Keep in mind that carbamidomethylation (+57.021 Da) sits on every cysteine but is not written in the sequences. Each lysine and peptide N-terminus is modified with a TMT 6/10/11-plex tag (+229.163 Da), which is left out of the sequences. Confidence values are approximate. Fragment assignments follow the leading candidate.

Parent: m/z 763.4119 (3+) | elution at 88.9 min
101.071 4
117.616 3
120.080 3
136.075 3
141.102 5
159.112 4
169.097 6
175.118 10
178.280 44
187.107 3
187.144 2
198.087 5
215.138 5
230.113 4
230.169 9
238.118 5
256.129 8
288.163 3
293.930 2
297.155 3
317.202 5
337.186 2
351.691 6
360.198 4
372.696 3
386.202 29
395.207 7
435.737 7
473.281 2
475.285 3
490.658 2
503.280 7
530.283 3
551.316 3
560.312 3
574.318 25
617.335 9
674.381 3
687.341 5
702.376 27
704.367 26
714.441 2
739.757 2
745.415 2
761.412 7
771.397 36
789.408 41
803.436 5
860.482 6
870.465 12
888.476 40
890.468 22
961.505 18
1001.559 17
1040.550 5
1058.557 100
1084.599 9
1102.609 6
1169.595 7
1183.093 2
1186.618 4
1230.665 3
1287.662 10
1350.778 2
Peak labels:
y1 +R	175.118
y3 +GQ	360.198
y4 +L	473.281
y5 +S	560.312
y6 +G	617.335
y7 +S	704.367
y8 +V	803.436
y9 +S	890.468
y10 +A	961.505
y11 +P	1058.557
y12 +Q	1186.618
y13 +T	1287.662
b1 +S	317.202
b2 +W	503.280
b3 +A	574.318
b4 +Q	702.376
b5 +S	789.408
b6 +V	888.476
b7 +L	1001.559
b8 +T	1102.609
b9 +Q	1230.665
y7-17	687.341
y11-18	1040.550
y12-17	1169.595
b5-18	771.397
b6-18	870.465
b8-18	1084.599
a2	475.285
a4	674.381
a5	761.412
a6	860.482
int. PA-28	141.102
int. SV-28	159.112
int. PA	169.097
int. SV	187.107
int. LT-28	187.144
int. LT	215.138
int. TQ	230.113
int. PAS-18	238.118
int. PAS	256.129
int. QPA	297.155
int. AQSV	386.202
immonium Q	101.071
tag ion	230.169
Peptide call: SWAQSVLTQPASVSGSLGQR [confident]
Modifications: only the fixed ones | Molecular formula: C96[13C]4H163N28[15N]O32 | Calculated mass: 2287.2123 Da | Backbone bonds with an ion: 18 of 19 | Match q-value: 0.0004 | Peptide ends: one end was not made by the enzyme

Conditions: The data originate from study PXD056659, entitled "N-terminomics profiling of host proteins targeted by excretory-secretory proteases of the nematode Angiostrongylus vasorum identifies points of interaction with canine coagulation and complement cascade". Organisms in this study: Canis lupus familiaris and Angiostrongylus vasorum. Experimental condition: material: serum; health: healthy; tmt channels: Angiostrongylus vasorum ESP-treated and PBS control, 5 dogs each; extract: post-polymer N-terminal peptides (TAILS). Proteolysis was carried out with trypsin. Instrument: Orbitrap Fusion Lumos, HCD.